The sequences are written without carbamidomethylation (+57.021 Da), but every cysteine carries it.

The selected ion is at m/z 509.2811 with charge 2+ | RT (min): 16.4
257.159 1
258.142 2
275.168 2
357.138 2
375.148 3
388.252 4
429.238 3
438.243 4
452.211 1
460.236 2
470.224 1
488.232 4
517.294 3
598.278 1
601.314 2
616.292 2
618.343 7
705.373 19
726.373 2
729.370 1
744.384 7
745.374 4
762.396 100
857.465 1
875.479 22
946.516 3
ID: AAIGSTEIQK
Match confidence: 99%
PTMs: none
Elemental formula: C43H76N12O16
Calculated mass: 1016.5502 Da
Mass error: -2.5 ppm
Matched intensity: 91%
Bonds covered: 8 of 9
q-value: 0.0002
Species: Mycobacterium phage
Peaks accounted for: y2+ +QK 275.168, y3+ +I 388.252, y4+ +E 517.294, y5+ +T 618.343, y6+ +S 705.373, y7+ +G 762.396, y8+ +I 875.479, y8++ 438.243, y9+ +A 946.516, y2-H2O+ 257.159, y2-NH3+ 258.142, y5-NH3+ 601.314, y7-H2O+ 744.384, y7-NH3+ 745.374, y8-H2O+ 857.465, y8-H2O++ 429.238, int GSTE 375.148

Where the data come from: The sample comes from Mycobacterium phage Bxb1. Cleaved with trypsin. Spectra were acquired on timsTOF Pro 2.